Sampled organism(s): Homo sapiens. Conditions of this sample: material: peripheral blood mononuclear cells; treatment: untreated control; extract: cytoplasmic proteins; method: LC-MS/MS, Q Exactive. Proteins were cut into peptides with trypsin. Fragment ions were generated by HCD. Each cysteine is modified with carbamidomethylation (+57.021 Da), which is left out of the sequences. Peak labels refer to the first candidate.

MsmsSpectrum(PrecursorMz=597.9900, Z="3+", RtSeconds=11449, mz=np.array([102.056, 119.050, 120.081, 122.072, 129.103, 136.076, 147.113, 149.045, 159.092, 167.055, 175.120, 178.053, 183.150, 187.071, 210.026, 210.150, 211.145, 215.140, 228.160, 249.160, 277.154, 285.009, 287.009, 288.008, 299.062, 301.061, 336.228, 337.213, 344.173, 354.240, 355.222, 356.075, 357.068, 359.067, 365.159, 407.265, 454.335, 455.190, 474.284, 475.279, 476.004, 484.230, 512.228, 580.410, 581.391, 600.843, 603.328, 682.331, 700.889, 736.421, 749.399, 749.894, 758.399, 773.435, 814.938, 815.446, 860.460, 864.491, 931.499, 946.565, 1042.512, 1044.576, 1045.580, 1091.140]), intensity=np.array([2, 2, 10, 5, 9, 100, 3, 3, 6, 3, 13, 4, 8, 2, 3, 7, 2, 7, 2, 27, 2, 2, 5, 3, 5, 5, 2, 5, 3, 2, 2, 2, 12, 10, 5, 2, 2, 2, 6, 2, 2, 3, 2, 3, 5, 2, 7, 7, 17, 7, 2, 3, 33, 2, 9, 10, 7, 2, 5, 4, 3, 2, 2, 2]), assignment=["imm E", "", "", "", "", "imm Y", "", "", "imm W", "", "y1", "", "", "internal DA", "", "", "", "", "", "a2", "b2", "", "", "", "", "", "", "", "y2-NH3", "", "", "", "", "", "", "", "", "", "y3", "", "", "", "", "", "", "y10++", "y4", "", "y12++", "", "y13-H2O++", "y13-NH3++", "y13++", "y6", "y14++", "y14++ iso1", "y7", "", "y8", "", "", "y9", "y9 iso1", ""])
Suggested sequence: YLDAERLASAVELWR
ID confidence: 0.90
Not ruled out: none
Modifications: none | Formula: C81H126N22O24 | Precursor mass error: +9.3 ppm | Bonds covered: 11 of 14 | Protein's organism: Homo sapiens | Stretches of unproven order: A4-E5, A10-V11, L13-W14